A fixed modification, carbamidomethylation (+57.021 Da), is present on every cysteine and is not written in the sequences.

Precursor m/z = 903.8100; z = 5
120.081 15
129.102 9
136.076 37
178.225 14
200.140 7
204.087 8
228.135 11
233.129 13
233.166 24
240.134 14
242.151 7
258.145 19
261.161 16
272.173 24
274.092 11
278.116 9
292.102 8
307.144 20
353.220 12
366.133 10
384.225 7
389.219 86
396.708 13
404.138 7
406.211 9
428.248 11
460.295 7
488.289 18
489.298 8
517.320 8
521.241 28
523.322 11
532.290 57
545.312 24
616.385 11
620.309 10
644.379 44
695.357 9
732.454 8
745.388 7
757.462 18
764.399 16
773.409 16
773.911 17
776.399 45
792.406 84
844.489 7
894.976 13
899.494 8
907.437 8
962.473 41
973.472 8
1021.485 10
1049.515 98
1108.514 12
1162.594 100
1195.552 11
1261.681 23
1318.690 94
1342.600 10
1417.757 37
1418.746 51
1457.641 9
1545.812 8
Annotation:
  120.081 F immonium
  129.102 a2
  136.076 Y immonium
  240.134 b3-H2O
  258.145 b3
  272.173 y2
  353.220 b4-H2O
  366.133 SYD internal
  396.708 y6 2+
  428.248 b5
  523.322 b6-H2O
  532.290 y4
  695.357 y5
  792.406 y6
  907.437 y7
  1021.485 y8
  1108.514 y9
  1195.552 y10
  1342.600 y11
  1457.641 y12
Possible sequences:
1) GVTIGIMDDGIDYLHPDLAYNYNADASYDFSSNDPYPYPR	90%
Mods: none; Formula: C203H284N48O68S; Mass error: +3.9 ppm; Explained intensity: 27%; Protein: Neuroendocrine convertase 2 (Pcsk2, P21661); Taxon: Mus musculus; Order not shown by the fragments: G1-T3, I4-G5, I6-Y28, P37-Y38, P39-R40
Likely also present: FIQVGVISWGVVDVCK, 2+, precursor 903.49. Ions: b2 261.161, y2 307.144, b3 389.219, y3 406.211, b4 488.289, y4 521.241, b5 545.312, y5 620.309, b6 644.379, b7 757.462, y7 776.399, y9 1049.515, y10 1162.594, y12 1318.690, y13 1417.757, y14 1545.812

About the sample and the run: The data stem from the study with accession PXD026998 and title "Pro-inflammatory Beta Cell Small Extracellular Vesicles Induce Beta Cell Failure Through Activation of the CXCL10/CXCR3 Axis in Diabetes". Sample species: Mus musculus. Sample details: strain: MIN6; material: small extracellular vesicles from beta cells. Enzymatic digestion was performed using trypsin. Instrument: Orbitrap Fusion Lumos; fragmentation: HCD.